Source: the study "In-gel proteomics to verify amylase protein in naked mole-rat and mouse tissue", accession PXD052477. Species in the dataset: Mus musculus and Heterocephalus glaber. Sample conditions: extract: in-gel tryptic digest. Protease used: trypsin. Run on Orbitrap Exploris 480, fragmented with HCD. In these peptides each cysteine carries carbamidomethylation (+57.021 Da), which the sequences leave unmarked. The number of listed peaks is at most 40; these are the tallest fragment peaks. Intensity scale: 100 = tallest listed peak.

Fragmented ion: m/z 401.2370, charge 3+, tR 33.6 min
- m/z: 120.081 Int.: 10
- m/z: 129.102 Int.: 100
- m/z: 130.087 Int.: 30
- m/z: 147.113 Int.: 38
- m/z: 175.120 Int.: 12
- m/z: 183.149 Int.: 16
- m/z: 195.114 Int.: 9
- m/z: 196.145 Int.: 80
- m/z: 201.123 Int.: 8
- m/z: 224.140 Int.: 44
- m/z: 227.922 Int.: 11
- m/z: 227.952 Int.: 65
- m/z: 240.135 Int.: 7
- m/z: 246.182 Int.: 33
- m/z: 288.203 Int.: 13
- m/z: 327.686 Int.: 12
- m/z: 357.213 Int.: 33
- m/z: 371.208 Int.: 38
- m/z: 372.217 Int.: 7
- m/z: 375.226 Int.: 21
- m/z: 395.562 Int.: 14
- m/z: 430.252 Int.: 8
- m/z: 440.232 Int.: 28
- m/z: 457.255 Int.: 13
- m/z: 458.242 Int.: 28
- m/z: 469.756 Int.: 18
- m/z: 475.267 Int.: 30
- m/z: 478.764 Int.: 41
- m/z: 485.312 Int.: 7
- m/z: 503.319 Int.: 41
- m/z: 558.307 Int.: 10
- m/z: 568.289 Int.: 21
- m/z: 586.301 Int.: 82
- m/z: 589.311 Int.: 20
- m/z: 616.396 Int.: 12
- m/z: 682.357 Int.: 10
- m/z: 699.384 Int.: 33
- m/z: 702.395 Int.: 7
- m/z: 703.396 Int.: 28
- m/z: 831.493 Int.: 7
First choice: QLFS(-h2o)QIKEVK
Probability: 55%
Peaks accounted for:
  120.081 imm(F)
  129.102 y1-H2O
  130.087 y1-NH3
  147.113 y1
  224.140 b2-H2O
  246.182 y2
  357.213 y3-H2O
  371.208 b3-H2O
  375.226 y3
  395.562 parent-NH3+++
  440.232 b4-H2O
  458.242 b4
  469.756 b8-H2O++
  478.764 b8++
  485.312 y4-H2O
  503.319 y4
  558.307 a5
  568.289 b5-H2O
  586.301 b5
  616.396 y5
  682.357 b6-NH3
  699.384 b6